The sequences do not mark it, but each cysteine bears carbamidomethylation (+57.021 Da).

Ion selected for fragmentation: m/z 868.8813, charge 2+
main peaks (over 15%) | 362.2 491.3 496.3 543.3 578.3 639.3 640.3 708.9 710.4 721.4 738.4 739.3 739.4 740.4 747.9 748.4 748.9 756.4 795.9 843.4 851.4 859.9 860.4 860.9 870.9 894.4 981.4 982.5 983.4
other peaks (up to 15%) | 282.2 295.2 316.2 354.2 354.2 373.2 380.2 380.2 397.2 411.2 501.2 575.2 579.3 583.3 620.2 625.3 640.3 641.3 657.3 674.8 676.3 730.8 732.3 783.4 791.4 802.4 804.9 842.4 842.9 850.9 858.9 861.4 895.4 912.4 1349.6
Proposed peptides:
- ELEGNNVSSNDSESQK (prob. 0.99)
Molecular formula: C67H109N21O33 | Matched intensity: 46% | Backbone bonds with an ion: 8 of 15 | Protein: Chromatin-remodeling ATPase INO80 (INO80, P53115) | Residues: 603-618 | Organism: Saccharomyces cerevisiae | Specificity: one end was not made by the enzyme | Order not shown by the fragments: E1-L2, E3-N5, S9-D11, S14-K16
Labelled peaks: b3-H2O = 354.2, y3 = 362.2, b4-H2O = 411.2, y4 = 491.3, b5 = 543.3, y5 = 578.3, y5 isotope = 579.3, b6-H2O = 639.3, b6 = 657.3, y6-NH3 = 676.3, b7-H2O = 738.4, y14²⁺ = 747.9, b7 = 756.4, b8 = 843.4, precursor-H2O²⁺ = 859.9, y8 = 894.4, y8 isotope = 895.4, b9-H2O = 912.4, y9 = 981.4, y9 isotope = 982.5

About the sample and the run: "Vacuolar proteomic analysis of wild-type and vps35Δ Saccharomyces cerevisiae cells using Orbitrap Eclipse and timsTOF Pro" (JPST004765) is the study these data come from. Species of origin: Saccharomyces cerevisiae. Conditions of this sample: strain: BY4741; material: isolated vacuoles; genotype: vps35 deletion; time: stationary phase. The enzyme used for digestion was trypsin. MS2 resolution: low (0.5 m/z tolerance).